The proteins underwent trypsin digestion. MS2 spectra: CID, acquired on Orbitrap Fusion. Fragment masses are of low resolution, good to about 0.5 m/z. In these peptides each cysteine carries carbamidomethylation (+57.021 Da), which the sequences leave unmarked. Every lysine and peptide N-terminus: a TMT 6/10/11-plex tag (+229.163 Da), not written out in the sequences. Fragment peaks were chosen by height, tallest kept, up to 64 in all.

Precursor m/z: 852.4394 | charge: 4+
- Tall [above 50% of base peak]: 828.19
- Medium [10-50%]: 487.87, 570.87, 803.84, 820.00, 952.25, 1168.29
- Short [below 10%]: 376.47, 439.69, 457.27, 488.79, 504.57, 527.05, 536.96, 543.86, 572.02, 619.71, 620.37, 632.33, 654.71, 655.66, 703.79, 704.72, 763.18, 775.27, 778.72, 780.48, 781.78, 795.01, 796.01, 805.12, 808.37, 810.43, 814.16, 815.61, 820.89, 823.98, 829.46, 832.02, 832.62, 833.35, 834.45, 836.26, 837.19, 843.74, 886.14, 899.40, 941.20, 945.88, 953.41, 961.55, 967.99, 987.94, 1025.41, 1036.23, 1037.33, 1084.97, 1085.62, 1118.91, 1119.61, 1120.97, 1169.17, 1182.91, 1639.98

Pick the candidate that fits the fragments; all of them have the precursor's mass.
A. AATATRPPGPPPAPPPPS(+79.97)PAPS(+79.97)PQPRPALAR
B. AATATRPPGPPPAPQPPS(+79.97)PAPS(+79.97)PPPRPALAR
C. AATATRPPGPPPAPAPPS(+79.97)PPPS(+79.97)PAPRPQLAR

B; AATATRPPGPPPAPQPPS(+79.97)PAPS(+79.97)PPPRPALAR. The b and y ions that match come to 7 for A, 17 for B and 8 for C.

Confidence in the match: 95%
What each peak is:
| m/z | ion |
|---|---|
| 780.48 | y7 |
| 487.87 | y9 2+ |
| 655.66 | y12 2+ |
| 836.26 | y15 2+ |
| 1639.98 | b15 |
| 570.87 | y11-H3PO4 2+ |
| 952.25 | b18-H3PO4 2+ |
| 1168.29 | b22-H3PO4 2+ |
| 1036.23 | b20-H3PO4 2+ or y30 3+ |
| 828.19 | precursor-H3PO4 4+ |